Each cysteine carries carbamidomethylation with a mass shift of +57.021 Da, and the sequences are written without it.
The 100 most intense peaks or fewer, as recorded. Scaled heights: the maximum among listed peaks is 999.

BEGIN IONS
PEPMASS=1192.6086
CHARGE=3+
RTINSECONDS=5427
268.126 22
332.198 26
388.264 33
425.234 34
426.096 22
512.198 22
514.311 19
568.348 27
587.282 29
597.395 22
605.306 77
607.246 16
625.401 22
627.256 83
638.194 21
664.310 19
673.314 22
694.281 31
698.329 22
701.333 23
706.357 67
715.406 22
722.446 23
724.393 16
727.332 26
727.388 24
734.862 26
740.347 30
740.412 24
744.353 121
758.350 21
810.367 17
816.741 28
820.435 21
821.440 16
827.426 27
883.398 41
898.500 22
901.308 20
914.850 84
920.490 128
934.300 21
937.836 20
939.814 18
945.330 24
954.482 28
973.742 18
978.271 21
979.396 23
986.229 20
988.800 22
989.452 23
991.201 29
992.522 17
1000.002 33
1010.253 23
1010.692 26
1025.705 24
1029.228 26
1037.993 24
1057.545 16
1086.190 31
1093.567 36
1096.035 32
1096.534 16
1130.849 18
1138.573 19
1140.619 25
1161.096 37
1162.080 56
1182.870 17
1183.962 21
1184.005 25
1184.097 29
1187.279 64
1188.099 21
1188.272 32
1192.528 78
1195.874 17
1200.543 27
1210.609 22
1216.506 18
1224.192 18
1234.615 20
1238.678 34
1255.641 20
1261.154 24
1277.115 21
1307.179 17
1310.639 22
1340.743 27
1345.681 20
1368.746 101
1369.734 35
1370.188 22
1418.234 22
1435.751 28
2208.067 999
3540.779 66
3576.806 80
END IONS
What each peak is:
2208.067 → y21
920.490 → y8
744.353 → b8
1368.746 → b14
605.306 → y5
706.357 → y6
1161.096 → y22^2
1096.035 → y21-NH3^2
1340.743 → a14
332.198 → y3
734.862 → y14^2
727.332 → b8-NH3
1261.154 → y24^2
673.314 → b7
1210.609 → y23^2
1255.641 → b13
1138.573 → b12-H2O
1096.534 → y21-NH3^2 isotope
Proposed peptide: LDVGSNSAPTLTVLPPSSEELSSTTTATLTCLANK - fairly confident
Neutral mass: 3574.804 Da
Order not shown by the fragments: L1-S7, P9-L11, P15-L21, S22-A27, T28-L29, C31-L32, A33-K35

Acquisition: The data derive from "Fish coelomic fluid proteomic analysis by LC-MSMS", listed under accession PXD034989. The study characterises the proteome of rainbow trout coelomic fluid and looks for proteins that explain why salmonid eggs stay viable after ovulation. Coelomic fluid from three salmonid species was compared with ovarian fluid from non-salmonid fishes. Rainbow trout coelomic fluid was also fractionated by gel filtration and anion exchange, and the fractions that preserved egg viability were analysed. Proteins were subjected to digestion with trypsin. MS used: timsTOF Pro.